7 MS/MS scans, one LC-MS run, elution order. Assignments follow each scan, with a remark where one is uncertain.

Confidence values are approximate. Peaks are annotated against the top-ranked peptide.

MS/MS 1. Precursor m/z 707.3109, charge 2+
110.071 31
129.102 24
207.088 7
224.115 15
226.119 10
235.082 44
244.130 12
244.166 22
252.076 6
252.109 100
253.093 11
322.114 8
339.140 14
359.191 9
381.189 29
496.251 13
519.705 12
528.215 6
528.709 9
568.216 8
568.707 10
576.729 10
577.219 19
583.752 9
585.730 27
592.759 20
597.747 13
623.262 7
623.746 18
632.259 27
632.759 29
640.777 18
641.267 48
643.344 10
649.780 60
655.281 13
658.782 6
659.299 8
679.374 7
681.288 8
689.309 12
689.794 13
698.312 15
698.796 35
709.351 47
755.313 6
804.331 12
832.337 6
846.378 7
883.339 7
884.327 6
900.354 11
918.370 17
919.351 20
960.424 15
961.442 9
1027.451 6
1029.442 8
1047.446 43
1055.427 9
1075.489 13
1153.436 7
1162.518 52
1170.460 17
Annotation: y(2) = 244.17; y(3) = 359.19; y(4) = 496.25; y(8) = 961.44; y(9) = 1075.49; y(10) = 1162.52; b(2) = 252.11; b(3) = 339.14; b(7) = 755.31; b(8) = 918.37; b(9) = 1055.43; b(9)++ = 528.22; b(10) = 1170.46; b(10)++ = 585.73; b(11)++ = 649.78; b(2)-NH3 = 235.08; b(3)-NH3 = 322.11; b(8)-H2O = 900.35; b(9)-NH3++ = 519.71; b(10)-NH3 = 1153.44; b(10)-H2O++ = 576.73; b(10)-NH3++ = 577.22; b(11)-H2O++ = 640.78; b(11)-NH3++ = 641.27; a(2) = 224.12; precursor-H2O++ = 698.31; precursor-NH3++ = 698.80; internal-DK = 244.13; internal-HD = 253.09; internal-HDK = 381.19; Imm-H = 110.07
Best candidate: NHSNSNTYHDKP
Chance of being right: 0.99
Next best: -
Calculated mass: 1412.6069 Da
Intensity explained: 61%
Backbone bonds with an ion: 8 of 11
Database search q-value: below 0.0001
Observed mass: 1412.607 Da
Residues the ladder does not order: N1-H2, S5-T7

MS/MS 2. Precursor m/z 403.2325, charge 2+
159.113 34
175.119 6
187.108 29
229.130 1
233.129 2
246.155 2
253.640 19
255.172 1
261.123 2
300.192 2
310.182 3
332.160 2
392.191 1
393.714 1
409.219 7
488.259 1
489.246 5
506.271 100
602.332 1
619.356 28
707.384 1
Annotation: y(1) = 175.12; y(2) = 246.16; y(3) = 409.22; y(4) = 506.27; y(4)++ = 253.64; y(5) = 619.36; y(5)++ = 310.18; b(2) = 187.11; b(3) = 300.19; y(2)-NH3 = 229.13; y(3)-NH3 = 392.19; y(4)-H2O = 488.26; y(4)-NH3 = 489.25; y(5)-NH3 = 602.33; a(2) = 159.11; internal-PY-CO = 233.13; internal-PY = 261.12; internal-PYA = 332.16
Best candidate: SVIPYAR
Chance of being right: 0.99
Next best: -
Calculated mass: 804.4494 Da
Intensity explained: 99%
Backbone bonds with an ion: 5 of 6
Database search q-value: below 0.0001
Observed mass: 804.450 Da
Residues the ladder does not order: S1-V2

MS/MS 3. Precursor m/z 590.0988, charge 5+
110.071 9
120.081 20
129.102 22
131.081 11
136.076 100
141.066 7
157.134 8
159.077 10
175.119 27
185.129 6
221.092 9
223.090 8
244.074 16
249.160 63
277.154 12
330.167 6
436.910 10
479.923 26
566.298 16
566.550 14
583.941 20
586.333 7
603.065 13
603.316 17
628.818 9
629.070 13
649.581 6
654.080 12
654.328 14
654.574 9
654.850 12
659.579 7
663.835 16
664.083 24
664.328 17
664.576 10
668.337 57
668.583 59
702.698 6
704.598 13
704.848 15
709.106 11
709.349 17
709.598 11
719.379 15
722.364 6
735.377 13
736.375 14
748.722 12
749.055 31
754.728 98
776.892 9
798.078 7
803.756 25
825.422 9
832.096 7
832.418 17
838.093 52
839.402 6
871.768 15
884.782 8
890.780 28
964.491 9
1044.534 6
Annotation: y(1) = 175.12; y(9)++ = 586.33; y(10)++ = 654.85; y(10)+++ = 436.91; y(11)++ = 719.38; y(11)+++ = 479.92; y(12)++ = 776.89; y(17)+++ = 722.36; y(18)+++ = 754.73; y(19)+++ = 803.76; y(20)+++ = 838.09; y(21)+++ = 871.77; y(22)+++ = 890.78; b(2) = 277.15; a(2) = 249.16; internal-GT-CO = 131.08; internal-GT-H2O = 141.07; internal-GT = 159.08; internal-YG = 221.09; Imm-H = 110.07; Imm-F = 120.08; Imm-Y = 136.08
Best candidate: IYGTCFPNRTQLDEHLERLEEARR
Chance of being right: 0.90
Next best: -
Calculated mass: 2945.4566 Da
Intensity explained: 48%
Backbone bonds with an ion: 11 of 23
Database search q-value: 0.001
Observed mass: 2945.458 Da
Residues the ladder does not order: I1-Y2, N8-L12, L16-R23

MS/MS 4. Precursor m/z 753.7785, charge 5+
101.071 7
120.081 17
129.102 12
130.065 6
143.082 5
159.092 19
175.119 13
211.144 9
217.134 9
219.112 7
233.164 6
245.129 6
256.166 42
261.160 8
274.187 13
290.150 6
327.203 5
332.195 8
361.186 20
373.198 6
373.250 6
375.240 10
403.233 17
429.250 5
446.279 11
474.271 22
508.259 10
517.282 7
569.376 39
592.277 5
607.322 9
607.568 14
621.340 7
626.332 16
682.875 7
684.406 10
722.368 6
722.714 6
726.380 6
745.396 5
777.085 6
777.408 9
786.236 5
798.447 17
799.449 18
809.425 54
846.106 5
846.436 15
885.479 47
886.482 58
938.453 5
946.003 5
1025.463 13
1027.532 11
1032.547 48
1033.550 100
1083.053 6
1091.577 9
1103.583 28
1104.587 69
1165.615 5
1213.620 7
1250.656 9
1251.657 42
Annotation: y(6) = 726.38; y(17)++ = 946.00; y(18)++ = 1027.53; y(19)++ = 1091.58; y(20)+++ = 777.09; y(21)++ = 1213.62; y(21)+++ = 809.43; b(9) = 1025.46; y(1)-H2O = 129.10; y(19)-NH3++ = 1083.05; Imm-Q = 101.07; Imm-F = 120.08; Imm-W = 159.09
Best candidate: FKDSMSITDWQPFQYLEQHGSKGKVTPAFYTK
Chance of being right: 0.60
Next best: -
Observed mass: 3763.856 Da
Apparently also in the isolation window: AAIFAFSNDPVVVR (2+, m/z 753.41): b(2) = 143.08; y(1) = 175.12; b(3) = 256.17; y(2) = 274.19; b(4) = 403.23; b(5) = 474.27; y(5) = 569.38; b(6) = 621.34; y(6) = 684.41; y(7) = 798.45; y(8) = 885.48; y(9) = 1032.55; y(10) = 1103.58; y(11) = 1250.66

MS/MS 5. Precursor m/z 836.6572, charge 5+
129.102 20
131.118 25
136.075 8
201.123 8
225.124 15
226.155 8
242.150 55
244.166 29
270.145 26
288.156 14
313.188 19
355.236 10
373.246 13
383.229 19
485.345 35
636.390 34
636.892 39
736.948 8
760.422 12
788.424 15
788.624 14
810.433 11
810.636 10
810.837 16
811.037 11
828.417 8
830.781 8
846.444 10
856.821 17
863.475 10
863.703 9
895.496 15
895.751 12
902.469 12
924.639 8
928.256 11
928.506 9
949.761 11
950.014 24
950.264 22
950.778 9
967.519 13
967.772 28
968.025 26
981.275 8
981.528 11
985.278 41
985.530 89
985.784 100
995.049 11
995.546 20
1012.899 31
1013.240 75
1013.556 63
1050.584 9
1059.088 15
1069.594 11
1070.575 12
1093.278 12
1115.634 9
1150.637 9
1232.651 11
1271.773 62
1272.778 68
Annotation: y(2) = 244.17; y(14)++ = 810.43; y(16)++ = 902.47; y(18)++ = 995.05; y(19)++ = 1059.09; y(20)++ = 1115.63; y(23)+++ = 856.82; y(27)+++ = 1012.90; y(28)+++ = 1050.58; y(29)+++ = 1069.59; y(30)+++ = 1093.28; y(32)+++ = 1150.64; y(37)^5 = 788.42; b(2) = 242.15; b(3) = 313.19; y(1)-H2O = 129.10; y(2)-H2O = 226.16; b(2)-NH3 = 225.12; Imm-Y = 136.08; y(37)^5 iso1 = 788.62; y(18)++ iso1 = 995.55; y(27)+++ iso1 = 1013.24
Best candidate: IQAASMQTAAGIPKQDPQLIKGKLANGLTYFIRPNAEPK
Chance of being right: 0.90
Next best: -
Calculated mass: 4178.2674 Da
Intensity explained: 30%
Backbone bonds with an ion: 14 of 38
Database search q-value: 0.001
Observed mass: 4178.250 Da
Residues the ladder does not order: I1-Q2, A4-Q7, T8-A9, P13-D16, P17-L19, G22-K23, L24-A25, N26-E37, P38-K39

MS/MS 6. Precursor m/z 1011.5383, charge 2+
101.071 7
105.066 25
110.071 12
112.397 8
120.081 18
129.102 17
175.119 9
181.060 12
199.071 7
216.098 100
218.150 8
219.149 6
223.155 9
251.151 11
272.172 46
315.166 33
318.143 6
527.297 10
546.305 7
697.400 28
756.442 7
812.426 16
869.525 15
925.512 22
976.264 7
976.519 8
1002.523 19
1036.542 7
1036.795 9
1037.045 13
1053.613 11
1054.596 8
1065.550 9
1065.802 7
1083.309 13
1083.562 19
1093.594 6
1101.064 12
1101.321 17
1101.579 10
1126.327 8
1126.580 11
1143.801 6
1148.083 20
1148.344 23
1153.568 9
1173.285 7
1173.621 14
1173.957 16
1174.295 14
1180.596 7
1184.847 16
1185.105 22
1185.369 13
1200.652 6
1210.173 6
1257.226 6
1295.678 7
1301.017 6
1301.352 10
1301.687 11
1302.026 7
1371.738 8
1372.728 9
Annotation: y(2) = 218.15; b(4) = 546.31; b(6) = 756.44; b(7) = 869.53; y(1)-H2O = 129.10; Imm-F = 120.08
Best candidate: RFELPIISMTGNTGSSLAK
Chance of being right: 0.60
Next best: -
Observed mass: 2021.062 Da

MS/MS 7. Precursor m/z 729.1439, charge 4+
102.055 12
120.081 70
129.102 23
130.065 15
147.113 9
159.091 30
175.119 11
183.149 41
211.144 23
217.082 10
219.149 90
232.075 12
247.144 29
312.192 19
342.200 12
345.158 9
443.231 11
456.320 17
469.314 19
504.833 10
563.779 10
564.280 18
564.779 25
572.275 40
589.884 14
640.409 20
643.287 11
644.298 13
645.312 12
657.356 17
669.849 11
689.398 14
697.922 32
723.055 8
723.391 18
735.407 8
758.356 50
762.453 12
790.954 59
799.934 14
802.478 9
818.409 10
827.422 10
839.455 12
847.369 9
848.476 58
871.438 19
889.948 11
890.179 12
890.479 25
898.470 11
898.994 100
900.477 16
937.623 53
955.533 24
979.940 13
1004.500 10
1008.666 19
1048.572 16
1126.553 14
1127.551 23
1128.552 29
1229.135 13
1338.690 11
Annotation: y(1) = 147.11; y(4) = 456.32; y(9) = 937.62; y(9)++ = 469.31; y(10) = 1008.67; y(10)++ = 504.83; y(12)++ = 589.88; y(13)++ = 640.41; y(14)++ = 697.92; y(15)++ = 762.45; y(16)++ = 790.95; y(17)++ = 848.48; y(18)++ = 898.99; y(19)++ = 955.53; y(20)++ = 1048.57; y(23)++ = 1229.14; b(2) = 247.14; b(7) = 818.41; b(8) = 1004.50; y(1)-H2O = 129.10; y(14)-NH3++ = 689.40; y(17)-H2O++ = 839.46; y(18)-NH3++ = 890.48; a(2) = 219.15; internal-PI-CO = 183.15; internal-PI = 211.14; internal-TD = 217.08; internal-PIT = 312.19; internal-PITM = 443.23; internal-PITME = 572.28; internal-PITMEW = 758.36; Imm-E = 102.06; Imm-F = 120.08; Imm-W = 159.09
Best candidate: FVPITMEWLTDGEDTGLAPGKKAPVLK
Chance of being right: 0.99
Next best: -
Calculated mass: 2912.5358 Da
Intensity explained: 71%
Backbone bonds with an ion: 15 of 26
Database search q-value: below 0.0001
Observed mass: 2912.546 Da
Residues the ladder does not order: F1-V2, P3-I4, T5-E7, G16-L17, P19-A23, P24-L26

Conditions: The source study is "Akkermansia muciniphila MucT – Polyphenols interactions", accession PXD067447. The sample derives from Akkermansia muciniphila ATCC BAA-835. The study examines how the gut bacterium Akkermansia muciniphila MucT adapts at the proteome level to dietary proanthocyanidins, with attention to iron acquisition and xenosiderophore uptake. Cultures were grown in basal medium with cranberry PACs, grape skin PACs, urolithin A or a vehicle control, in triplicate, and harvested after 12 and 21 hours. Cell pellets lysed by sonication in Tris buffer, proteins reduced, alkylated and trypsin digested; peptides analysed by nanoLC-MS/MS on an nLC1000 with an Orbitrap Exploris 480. Recorded for this sample: strain: MucT (ATCC BAA-835); material: cells; medium: basal medium; treatment: vehicle control; time: 21 h. Digest: trypsin. The spectra come from Orbitrap Exploris 480, and fragmentation was by HCD.